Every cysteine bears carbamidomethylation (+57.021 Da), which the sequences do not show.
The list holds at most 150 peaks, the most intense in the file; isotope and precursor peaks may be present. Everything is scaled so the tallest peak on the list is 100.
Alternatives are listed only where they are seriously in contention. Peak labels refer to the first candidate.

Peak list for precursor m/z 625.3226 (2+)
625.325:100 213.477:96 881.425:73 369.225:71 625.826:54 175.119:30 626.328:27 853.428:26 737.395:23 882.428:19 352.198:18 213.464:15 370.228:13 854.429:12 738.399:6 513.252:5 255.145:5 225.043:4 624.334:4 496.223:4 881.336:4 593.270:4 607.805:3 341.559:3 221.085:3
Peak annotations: 175.119 [y1], 369.225 [y3], 737.395 [y7], 513.252 [b7], 881.425 [b11], 255.145 [y2-NH3], 352.198 [y3-NH3], 496.223 [b7-NH3], 853.428 [a11], 625.325 [parent++], 370.228 [y3 13C], 625.826 [parent++ 13C], 626.328 [parent++ 13C2], 738.399 [y7 13C], 854.429 [a11 13C], 882.428 [b11 13C]
Best match: GGGGGARPAAEPPR, probability 0.60
Neutral mass: 1248.631 Da

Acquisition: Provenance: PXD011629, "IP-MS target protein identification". Recorded for this sample: material: SDS-PAGE gel band of immunoprecipitate; treatment: immunoprecipitation with monoclonal antibody; extract: antibody pull-down, in-gel digest. The protein sample was treated with trypsin for digestion. Fragmented using HCD.